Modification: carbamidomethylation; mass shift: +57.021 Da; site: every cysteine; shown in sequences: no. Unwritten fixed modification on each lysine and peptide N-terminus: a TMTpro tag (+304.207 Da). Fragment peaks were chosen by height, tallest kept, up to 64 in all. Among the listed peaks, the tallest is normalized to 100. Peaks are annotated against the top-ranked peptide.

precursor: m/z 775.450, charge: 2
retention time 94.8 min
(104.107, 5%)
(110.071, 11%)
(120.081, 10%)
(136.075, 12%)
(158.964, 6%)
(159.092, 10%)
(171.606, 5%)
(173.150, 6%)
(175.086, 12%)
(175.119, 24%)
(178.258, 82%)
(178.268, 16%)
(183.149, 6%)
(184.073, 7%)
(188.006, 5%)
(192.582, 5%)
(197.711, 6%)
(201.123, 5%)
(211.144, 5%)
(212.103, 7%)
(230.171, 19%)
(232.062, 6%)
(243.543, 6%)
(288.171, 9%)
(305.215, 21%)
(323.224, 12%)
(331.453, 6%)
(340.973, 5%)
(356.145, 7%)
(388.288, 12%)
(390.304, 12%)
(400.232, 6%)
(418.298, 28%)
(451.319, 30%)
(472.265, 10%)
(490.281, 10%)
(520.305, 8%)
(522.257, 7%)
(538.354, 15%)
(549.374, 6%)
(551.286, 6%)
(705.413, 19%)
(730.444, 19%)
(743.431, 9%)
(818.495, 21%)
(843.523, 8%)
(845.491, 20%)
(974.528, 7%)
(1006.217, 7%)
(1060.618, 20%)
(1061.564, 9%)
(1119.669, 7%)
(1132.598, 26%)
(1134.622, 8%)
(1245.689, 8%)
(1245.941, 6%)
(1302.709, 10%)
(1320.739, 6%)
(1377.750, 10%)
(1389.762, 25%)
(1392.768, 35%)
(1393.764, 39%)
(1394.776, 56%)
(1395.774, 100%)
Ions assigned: y1 (175.119), y3 (490.281), y6 (845.491), y7 (974.528), y8 (1061.564), y9 (1132.598), b1 (418.298), b4 (705.413), b5 (818.495), b7 (1060.618), y3-H2O (472.265), a1 (390.304), W immonium (159.092), cleaved tag (305.215)
Likeliest peptide: LASELLEW(ox)IR, 75%; else none of these, 25%

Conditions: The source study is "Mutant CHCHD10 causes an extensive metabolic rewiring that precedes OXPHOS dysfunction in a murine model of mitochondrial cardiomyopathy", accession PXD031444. The sample derives from Mus musculus. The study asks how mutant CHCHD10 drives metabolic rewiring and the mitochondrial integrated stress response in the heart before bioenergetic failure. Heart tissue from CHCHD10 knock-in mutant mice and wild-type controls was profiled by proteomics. Enzyme: trypsin. The instrument in this experiment was Orbitrap Fusion Lumos; ions were fragmented by HCD.